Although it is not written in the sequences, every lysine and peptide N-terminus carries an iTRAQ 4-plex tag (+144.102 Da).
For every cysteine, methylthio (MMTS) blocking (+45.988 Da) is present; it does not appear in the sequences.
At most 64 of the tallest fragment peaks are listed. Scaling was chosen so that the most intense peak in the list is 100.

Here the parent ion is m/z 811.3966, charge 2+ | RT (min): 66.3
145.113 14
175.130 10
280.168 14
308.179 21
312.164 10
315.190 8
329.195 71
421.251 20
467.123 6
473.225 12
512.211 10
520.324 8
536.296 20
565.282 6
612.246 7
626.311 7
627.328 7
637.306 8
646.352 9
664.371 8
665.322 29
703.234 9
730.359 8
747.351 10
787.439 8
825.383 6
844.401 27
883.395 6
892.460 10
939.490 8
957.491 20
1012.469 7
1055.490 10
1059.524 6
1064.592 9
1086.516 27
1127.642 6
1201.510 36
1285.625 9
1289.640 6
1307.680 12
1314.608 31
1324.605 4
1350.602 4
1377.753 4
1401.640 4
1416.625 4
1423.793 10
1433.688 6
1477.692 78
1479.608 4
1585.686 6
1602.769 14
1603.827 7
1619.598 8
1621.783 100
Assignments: 329.195 [y3] | 730.359 [y7] | 844.401 [y8] | 957.491 [y9] | 1086.516 [y10] | 1314.608 [y12] | 308.179 [b1] | 421.251 [b2] | 536.296 [b3] | 665.322 [b4] | 892.460 [b6] | 312.164 [y3-17] | 1059.524 [b8-18]
Match: YIDELNQGTDGPR, high, 99%
Molecular formula: C66[13C]3H108N19[15N]O25
Precursor mass error: -4.9 ppm
Share of listed intensity explained: 36%
Bonds covered: 7 of 12
Source protein: Fructose-1,6-bisphosphatase class 1 (fbp, B5ELA6)
Position in protein: 223-235
Protein's organism: Acidithiobacillus ferrooxidans
Residues whose order the peaks leave open: Q7-D10, G11-R13

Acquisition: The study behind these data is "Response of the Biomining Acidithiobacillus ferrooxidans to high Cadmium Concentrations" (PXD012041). The sample was obtained from Acidithiobacillus ferrooxidans ATCC 53993. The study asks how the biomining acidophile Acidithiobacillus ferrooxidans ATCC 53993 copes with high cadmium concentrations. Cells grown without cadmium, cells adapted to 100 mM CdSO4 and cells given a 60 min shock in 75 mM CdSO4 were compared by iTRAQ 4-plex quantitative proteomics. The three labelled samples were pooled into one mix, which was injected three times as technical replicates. Sample details: strain: ATCC 53993; material: cells; itraq mix: control (114), adapted to 100 mM CdSO4 (115), 60 min shock in 75 mM CdSO4 (116). Digest: trypsin. MS/MS acquired on TripleTOF 5600.